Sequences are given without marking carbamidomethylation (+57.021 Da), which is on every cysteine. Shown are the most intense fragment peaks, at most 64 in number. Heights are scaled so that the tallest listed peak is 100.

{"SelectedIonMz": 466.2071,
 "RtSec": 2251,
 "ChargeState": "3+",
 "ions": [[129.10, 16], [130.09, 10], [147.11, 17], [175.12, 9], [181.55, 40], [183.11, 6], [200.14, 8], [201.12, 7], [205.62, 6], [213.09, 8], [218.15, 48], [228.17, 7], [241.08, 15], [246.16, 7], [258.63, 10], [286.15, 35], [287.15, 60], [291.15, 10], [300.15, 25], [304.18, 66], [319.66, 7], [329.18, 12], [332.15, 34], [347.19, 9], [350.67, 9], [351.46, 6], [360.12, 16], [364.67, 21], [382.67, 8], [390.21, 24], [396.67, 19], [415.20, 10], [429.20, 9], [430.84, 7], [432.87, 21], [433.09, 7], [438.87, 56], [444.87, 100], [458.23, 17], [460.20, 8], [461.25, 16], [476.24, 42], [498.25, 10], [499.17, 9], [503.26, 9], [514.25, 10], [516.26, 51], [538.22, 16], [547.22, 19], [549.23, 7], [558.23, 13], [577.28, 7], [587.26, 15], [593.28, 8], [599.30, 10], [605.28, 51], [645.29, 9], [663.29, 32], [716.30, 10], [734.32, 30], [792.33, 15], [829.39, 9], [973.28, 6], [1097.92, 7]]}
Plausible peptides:
1) FRPDM[Oxidation]EEEEAK | 99%
Modified residues: oxidation on M5
Error: +1.3 ppm
Explained intensity: 60%
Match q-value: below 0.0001
Precursor neutral mass: 1395.599 Da
Fragment annotation: 129.10 -> y1-H2O; 130.09 -> y1-NH3; 147.11 -> y1; 200.14 -> y2-H2O; 213.09 -> int. PD; 218.15 -> y2; 258.63 -> b4++; 287.15 -> b2-NH3; 304.18 -> b2; 329.18 -> y3-H2O; 332.15 -> b5++; 347.19 -> y3; 360.12 -> int. PDM[Oxidation]; 396.67 -> b6++; 444.87 -> precursor-CH4SO+++; 458.23 -> y4-H2O; 460.20 -> precursor-H2O+++; 476.24 -> y4; 498.25 -> b4-H2O; 516.26 -> b4; 538.22 -> y9-H2O++; 547.22 -> y9++; 605.28 -> y5; 663.29 -> b5; 716.30 -> y6-H2O; 734.32 -> y6; 792.33 -> b6

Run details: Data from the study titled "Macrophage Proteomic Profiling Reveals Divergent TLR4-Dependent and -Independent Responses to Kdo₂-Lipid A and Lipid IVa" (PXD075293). Sample species: Mus musculus. Sample conditions: strain: immortalized bone-marrow-derived macrophages (iBMDM); material: cells; genotype: wild type; treatment: Pam3CSK4 priming then transfected Kdo2-lipid A (double stimulation); time: 6 h priming then 24 h transfection. Cleaved with trypsin. These are HCD spectra acquired on LTQ Orbitrap Elite.